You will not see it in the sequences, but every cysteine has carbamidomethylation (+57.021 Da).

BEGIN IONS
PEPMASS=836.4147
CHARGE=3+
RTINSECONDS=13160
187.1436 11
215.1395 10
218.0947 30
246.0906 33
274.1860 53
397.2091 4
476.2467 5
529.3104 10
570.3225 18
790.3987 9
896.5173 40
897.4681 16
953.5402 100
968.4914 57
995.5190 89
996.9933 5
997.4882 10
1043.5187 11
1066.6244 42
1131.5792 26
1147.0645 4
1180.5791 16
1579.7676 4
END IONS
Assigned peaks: 274.1860: y2; 476.2467: y4; 397.2091: y7^2; 1043.5187: y9; 1180.5791: y10; 1579.7676: y14; 790.3987: y14^2; 897.4681: y16^2; 995.5190: y18^2; 1131.5792: y21^2; 246.0906: b2; 997.4882: b10-H2O; 218.0947: a2; 187.1436: TI-CO internal; 215.1395: TI internal
Interpretation: NMGNTPVTISQALHSYFAVSDVR
Certainty: 90%
Modifications: none
Monoisotopic mass: 2506.2275 Da
Cleavages seen: 9 of 22
From protein: Putative glucose-6-phosphate 1-epimerase (PP_5332, Q88C51)
Residues: 154-176
Species: Pseudomonas putida

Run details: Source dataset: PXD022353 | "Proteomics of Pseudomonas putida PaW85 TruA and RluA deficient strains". Organism of origin: Pseudomonas putida KT2440. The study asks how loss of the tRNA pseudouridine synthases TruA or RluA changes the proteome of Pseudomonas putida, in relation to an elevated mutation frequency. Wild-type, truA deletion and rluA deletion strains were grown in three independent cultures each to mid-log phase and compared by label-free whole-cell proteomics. Experimental condition: strain: PaW85 (KT2440 isogenic); material: whole cells; genotype: truA deletion; medium: M9 glucose + casamino acids; time: mid-log phase. Cleaved with trypsin. Acquisition was done on LTQ Orbitrap XL.